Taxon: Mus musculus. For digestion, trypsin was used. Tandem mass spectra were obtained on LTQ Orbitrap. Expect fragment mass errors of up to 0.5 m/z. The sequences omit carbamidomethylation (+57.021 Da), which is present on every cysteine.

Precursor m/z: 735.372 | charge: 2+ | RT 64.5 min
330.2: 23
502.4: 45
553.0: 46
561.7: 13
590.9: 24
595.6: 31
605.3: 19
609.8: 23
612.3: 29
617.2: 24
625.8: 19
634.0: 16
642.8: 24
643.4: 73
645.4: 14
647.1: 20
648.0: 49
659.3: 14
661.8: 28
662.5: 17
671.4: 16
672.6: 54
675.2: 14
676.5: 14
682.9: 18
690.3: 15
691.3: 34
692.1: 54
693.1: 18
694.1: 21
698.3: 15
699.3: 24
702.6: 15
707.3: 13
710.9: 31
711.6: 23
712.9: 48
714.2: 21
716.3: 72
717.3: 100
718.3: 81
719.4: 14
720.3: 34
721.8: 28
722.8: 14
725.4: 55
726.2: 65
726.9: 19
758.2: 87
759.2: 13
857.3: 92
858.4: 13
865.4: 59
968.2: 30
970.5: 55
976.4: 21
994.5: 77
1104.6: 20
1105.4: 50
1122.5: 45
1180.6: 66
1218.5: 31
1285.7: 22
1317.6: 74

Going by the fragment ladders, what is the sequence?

Neutral mass 1468.729 Da (precursor m/z 735.372, 2+).

The y ladder begins at 19.018 (water plus a proton) and is read from the C-terminus:
y 502.4: +483.4 = a stretch of undetermined residues
y 617.2: +114.8 = D
y 865.4: +248.2 = possibly F + T, or M(+15.99) + T (order not shown)
y 994.5: +129.1 = E
y 1122.5: +128.0 = K/Q
y 1285.7: +163.2 = Y
From the end of the y ladder to the whole peptide (MH+): 184.0 = possibly A + L/I, or P + S (order not shown)

b ions, from the N-terminus, starting at a proton (1.007):
b 605.3: +604.3 = a stretch of undetermined residues
b 968.2: +362.9 = a stretch of undetermined residues
b 1105.4: +137.2 = H
b 1218.5: +113.1 = L/I
b 1317.6: +99.1 = V
Delta (MH+ - H2O - last b): 134.1 = a stretch of undetermined residues

Result: (184.0 Da)Y(K/Q)E(248.2 Da)DHLV(134.1 Da), incomplete where a mass is shown. Any L could be I.

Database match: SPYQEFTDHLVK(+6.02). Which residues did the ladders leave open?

184.0 = SP (calculated 184.085)
248.2 = FT (calculated 248.116)
134.1 = K(+6.02) (calculated 134.115)
The peptide's calculated mass is 1468.729 Da.

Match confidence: secure
Ions assigned: 502.4 [y4]; 561.7 [y9²⁺]; 605.3 [b5]; 609.8 [b10²⁺]; 617.2 [y5]; 643.4 [y10²⁺]; 659.3 [b11²⁺]; 692.1 [y11²⁺]; 726.2 [p-H2O²⁺]; 865.4 [y7]; 968.2 [b8]; 994.5 [y8]; 1104.6 [y9-H2O]; 1105.4 [b9]; 1122.5 [y9]; 1218.5 [b10]; 1285.7 [y10]; 1317.6 [b11]